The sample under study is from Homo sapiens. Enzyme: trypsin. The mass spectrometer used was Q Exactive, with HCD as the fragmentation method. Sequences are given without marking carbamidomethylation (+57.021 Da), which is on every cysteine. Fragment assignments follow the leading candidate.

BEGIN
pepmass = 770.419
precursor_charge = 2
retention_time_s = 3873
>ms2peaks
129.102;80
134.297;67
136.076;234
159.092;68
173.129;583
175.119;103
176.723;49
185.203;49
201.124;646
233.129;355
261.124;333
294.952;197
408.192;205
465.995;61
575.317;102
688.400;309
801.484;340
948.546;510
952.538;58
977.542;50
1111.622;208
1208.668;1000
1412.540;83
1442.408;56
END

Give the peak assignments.
175.12 [y1 +R] | 575.32 [y5] | 688.40 [y6 +L] | 801.48 [y7 +L] | 948.55 [y8 +F] | 1111.62 [y9 +Y] | 1208.67 [y10 +P] | 201.12 [b2 +SL] | 173.13 [a2] | 233.13 [int(PY-CO)] | 261.12 [int(PY)] | 408.19 [int(PYF)] | 136.08 [Imm-Y]

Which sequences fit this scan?
SLMPYFLLTQ(+0.98)AVR (prob. 0.95)

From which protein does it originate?
26S proteasome non-ATPase regulatory subunit 3 (PSMD3, O43242), residues 356 to 368.

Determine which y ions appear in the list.
y1, y5, y6, y7, y8, y9 and y10.

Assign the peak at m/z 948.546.
m/z 948.546 is identified as y8, representing the last 8 residues (FLLTQAVR), charge 1+.